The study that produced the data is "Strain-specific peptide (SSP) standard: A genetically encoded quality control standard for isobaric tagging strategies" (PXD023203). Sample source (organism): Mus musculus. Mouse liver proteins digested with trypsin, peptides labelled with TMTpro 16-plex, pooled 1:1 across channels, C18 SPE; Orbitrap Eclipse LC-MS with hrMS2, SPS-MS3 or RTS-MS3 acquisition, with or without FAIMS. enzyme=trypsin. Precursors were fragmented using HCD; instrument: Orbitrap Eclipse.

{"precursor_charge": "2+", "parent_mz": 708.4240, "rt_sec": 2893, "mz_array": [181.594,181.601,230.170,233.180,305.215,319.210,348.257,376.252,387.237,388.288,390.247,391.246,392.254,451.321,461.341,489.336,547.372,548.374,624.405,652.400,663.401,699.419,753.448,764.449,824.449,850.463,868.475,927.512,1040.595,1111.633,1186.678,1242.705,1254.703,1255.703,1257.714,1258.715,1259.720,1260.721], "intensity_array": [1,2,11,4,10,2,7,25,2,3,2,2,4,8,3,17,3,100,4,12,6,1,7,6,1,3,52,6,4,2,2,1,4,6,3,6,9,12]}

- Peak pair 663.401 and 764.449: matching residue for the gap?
  Subtraction gives 101.048, which matches the residue mass of threonine (T) (101.048).

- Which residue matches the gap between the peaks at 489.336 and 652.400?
  Peak-to-peak difference 163.064; matches tyrosine (Y), residue mass 163.063.

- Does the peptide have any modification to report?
  Yes, the peptide has a TMTpro tag on the N-terminus and a TMTpro tag on K7.

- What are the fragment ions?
  305.215 [cleaved tag], 348.257 [a(1)], 376.252 [b(1)], 451.321 [y(1)], 461.341 [a(2)], 489.336 [b(2)], 548.374 [y(2)], 624.405 [a(3)], 652.400 [b(3)], 663.401 [y(3)], 699.419 [precursor-H2O²⁺], 753.448 [b(4)], 764.449 [y(4)], 850.463 [b(5)-H2O], 868.475 [b(5)], 927.512 [y(5)], 1040.595 [y(6)]

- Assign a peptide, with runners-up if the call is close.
  [TMTpro]-ALYTDPK[TMTpro], high, 99%